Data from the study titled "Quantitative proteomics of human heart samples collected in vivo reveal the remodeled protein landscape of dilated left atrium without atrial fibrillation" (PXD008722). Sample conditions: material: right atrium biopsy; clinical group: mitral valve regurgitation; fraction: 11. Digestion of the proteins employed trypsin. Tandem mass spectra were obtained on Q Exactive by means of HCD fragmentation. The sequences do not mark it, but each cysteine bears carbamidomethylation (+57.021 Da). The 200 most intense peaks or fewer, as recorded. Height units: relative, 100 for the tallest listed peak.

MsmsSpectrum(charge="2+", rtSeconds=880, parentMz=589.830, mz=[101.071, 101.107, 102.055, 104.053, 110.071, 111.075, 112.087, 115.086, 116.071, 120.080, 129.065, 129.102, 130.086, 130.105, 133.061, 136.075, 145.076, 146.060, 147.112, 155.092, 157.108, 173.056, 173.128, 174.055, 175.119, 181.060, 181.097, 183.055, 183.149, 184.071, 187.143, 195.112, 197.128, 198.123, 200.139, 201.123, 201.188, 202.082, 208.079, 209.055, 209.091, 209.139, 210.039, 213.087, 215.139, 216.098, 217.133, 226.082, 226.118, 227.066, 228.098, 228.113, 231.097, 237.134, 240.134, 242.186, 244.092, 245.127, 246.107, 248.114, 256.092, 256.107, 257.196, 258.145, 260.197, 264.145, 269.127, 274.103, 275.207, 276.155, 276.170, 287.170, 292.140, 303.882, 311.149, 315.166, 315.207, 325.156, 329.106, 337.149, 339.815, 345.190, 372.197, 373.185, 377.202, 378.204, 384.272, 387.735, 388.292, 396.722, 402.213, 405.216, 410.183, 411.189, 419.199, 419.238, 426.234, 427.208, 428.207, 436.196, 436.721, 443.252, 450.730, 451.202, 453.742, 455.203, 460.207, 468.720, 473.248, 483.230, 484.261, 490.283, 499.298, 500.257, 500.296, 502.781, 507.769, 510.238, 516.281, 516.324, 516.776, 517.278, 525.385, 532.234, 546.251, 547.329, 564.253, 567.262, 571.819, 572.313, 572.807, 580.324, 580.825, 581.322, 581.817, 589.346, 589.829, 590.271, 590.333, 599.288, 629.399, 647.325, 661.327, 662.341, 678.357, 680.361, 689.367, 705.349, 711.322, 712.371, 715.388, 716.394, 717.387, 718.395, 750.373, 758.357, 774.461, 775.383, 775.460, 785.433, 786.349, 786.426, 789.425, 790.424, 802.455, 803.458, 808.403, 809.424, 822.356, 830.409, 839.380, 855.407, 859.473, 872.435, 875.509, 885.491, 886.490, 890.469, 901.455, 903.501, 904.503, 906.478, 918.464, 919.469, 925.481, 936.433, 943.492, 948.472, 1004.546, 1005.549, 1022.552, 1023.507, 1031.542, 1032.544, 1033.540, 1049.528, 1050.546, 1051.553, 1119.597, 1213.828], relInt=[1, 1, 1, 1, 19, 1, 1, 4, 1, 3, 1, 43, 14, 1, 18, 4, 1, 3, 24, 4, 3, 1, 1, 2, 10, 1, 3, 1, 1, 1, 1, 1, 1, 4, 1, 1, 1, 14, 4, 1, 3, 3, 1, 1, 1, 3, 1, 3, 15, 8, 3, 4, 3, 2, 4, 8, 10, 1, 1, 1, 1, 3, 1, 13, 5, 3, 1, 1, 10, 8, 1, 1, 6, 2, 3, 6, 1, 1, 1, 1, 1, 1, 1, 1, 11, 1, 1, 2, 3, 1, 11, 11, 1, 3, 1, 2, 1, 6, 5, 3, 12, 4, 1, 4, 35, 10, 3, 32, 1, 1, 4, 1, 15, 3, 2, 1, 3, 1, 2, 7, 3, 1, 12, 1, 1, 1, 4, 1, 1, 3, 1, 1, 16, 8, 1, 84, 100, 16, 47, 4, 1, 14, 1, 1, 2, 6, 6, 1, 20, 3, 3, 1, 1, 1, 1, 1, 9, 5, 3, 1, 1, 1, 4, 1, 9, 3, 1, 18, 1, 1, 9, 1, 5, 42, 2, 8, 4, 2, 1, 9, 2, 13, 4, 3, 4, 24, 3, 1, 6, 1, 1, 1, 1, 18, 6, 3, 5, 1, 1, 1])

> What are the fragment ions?
* 589.829 = precursor++
* 590.333 = precursor++ M+1
* 129.102 = y1-H2O
* 147.112 = y1
* 1032.544 = b8
* 580.825 = precursor-H2O++
* 499.298 = b4
* 130.086 = y1-NH3
* 258.145 = y2-H2O
* 377.202 = y3
* 903.501 = b7
* 802.455 = b6
* 774.461 = a6
* 885.491 = b7-H2O
* 276.155 = y2
* 581.322 = precursor-H2O++ M+1
* 1004.546 = y8-H2O
* 680.361 = y5
* 1033.540 = b8 M+1
* 689.367 = b5
* 886.490 = b7-H2O M+1
* 443.252 = b7-H2O++
* 516.776 = b8++
* 507.769 = b8-H2O++
* 803.458 = b6 M+1
* 775.460 = a6 M+1
* 904.503 = b7 M+1
* 875.509 = a7
* 237.134 = y4-NH3++
* 1005.549 = y8-H2O M+1
* 112.087 = Imm-R-NH3
* 130.105 = y1-H2O M+1
* 517.278 = b8++ M+1
* 490.283 = y4
* 102.055 = Imm-E
* 384.272 = b3
* 101.107 = Imm-K
* 785.433 = b6-NH3
* 1022.552 = y8
* 345.190 = b5++
* 378.204 = y3 M+1

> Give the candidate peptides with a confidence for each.
RKVDW(kyn)LTEK
Estimated confidence: 0.90

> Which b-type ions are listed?
b3, b4, b5, b6, b7 and b8.

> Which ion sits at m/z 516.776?
m/z 516.776 is b8++: the first 8 residues (RKVDWLTE), charge 2+.